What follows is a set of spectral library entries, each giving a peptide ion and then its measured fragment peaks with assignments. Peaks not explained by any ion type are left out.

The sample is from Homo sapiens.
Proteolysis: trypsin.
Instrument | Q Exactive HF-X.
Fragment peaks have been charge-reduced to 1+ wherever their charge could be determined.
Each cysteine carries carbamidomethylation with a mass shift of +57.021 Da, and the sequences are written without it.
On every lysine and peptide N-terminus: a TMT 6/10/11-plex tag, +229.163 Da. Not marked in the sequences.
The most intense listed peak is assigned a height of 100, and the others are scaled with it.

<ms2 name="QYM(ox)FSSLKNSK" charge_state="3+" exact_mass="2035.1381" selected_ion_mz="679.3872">
<Mz>120.081 136.076 230.171 330.235 358.230 376.277 463.309 493.300 521.294 577.352 934.612 1047.696 1134.727 1221.761 1368.828 1451.867 1614.930</Mz>
<height>4 8 100 16 32 14 8 29 10 11 6 8 9 9 20 13 22</height>
<annotation>"imm(F)" "imm(Y)" "tag ion" "a1+" "b1+" "y1+" "y2+" "a2+" "b2+" "y3+" "y4+" "y5+" "y6+" "y7+" "y8+" "y9-CH4SO+" "y10-CH4SO+"</annotation>
</ms2>
Confidence: almost certain

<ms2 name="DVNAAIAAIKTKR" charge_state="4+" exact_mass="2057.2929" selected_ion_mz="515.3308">
<Mz>157.134 175.119 185.129 230.171 345.198 416.270 444.267 530.314 558.310 601.353 616.399 629.347 672.389 700.385 813.468 973.660 990.685 1086.742 1103.769 1157.779 1174.808 1228.817 1245.844 1341.901 1358.928 1412.942 1429.966 1615.046</Mz>
<height>5 24 5 40 28 8 30 4 88 17 4 82 8 63 6 5 6 4 10 14 29 29 100 12 54 4 38 4</height>
<annotation>"AI-CO internal" "y1+" "AI internal" "tag ion" "b1+" "a2+" "b2+" "a3+" "b3+" "a4+" "y3-NH3+" "b4+" "a5+" "b5+" "b6+" "y4-NH3+" "y4+" "y5-NH3+" "y5+" "y6-NH3+" "y6+" "y7-NH3+" "y7+" "y8-NH3+" "y8+" "y9-NH3+" "y9+" "y11+"</annotation>
</ms2>
Confidence: almost certain

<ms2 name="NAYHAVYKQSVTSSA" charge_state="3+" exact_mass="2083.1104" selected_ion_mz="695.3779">
<Mz>101.071 110.072 136.076 159.077 175.072 177.087 209.104 230.171 344.214 387.256 415.251 521.330 550.320 578.315 620.398 649.390 687.380 691.436 715.374 736.422 758.417 786.412 857.485 885.481 1048.544 1199.651 1405.803 1505.865 1533.864 1592.900 1602.882 1620.894</Mz>
<height>3 63 10 3 5 9 3 47 5 4 21 4 9 63 4 3 23 2 100 4 6 62 7 18 3 4 21 4 5 6 3 10</height>
<annotation>"imm(Q)" "imm(H)" "imm(Y)" "y2-H2O+" "SS internal" "y2+" "HA internal" "tag ion" "b1+" "a2+" "b2+" "YK internal" "a3+" "b3+" "VYK internal" "YKQ internal" "a4+" "AVYK internal" "b4+" "YKQS internal" "a5+" "b5+" "a6+" "b6+" "b7+" "y9+" "b8+" "a9+" "b9+" "a10+" "b10-H2O+" "b10+"</annotation>
</ms2>
Confidence: almost certain